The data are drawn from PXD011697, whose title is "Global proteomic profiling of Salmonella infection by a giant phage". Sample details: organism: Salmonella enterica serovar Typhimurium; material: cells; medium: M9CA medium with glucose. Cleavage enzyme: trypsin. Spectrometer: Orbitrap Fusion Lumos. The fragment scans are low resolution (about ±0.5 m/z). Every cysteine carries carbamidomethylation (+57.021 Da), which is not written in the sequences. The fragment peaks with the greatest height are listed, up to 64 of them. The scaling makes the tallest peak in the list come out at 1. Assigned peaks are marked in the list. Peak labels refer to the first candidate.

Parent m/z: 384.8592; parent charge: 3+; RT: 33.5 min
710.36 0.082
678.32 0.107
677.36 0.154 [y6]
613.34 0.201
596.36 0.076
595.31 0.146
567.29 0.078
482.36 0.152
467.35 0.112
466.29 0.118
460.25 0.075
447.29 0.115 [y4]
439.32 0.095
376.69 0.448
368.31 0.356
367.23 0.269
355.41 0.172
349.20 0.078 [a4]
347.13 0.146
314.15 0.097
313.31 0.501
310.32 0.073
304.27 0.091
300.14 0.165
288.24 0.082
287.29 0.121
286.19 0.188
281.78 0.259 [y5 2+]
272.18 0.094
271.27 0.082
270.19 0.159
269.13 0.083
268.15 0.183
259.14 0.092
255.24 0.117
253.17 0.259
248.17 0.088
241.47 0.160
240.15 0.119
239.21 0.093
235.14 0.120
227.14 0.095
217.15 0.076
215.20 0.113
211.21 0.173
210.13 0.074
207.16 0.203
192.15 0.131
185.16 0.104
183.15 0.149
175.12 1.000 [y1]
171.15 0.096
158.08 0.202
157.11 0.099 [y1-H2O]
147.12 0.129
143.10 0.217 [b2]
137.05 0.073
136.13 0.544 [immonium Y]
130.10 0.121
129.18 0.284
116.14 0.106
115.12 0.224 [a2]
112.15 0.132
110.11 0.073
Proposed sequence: AAYAVDDSGKR, 0.95
Mods: none; Chemical formula: C48H77N15O18; Monoisotopic mass: 1151.5571 Da; Error: -1.2 ppm; Bond coverage: 5 of 10; Residues the ladder does not order: Y3-V5, S8-K10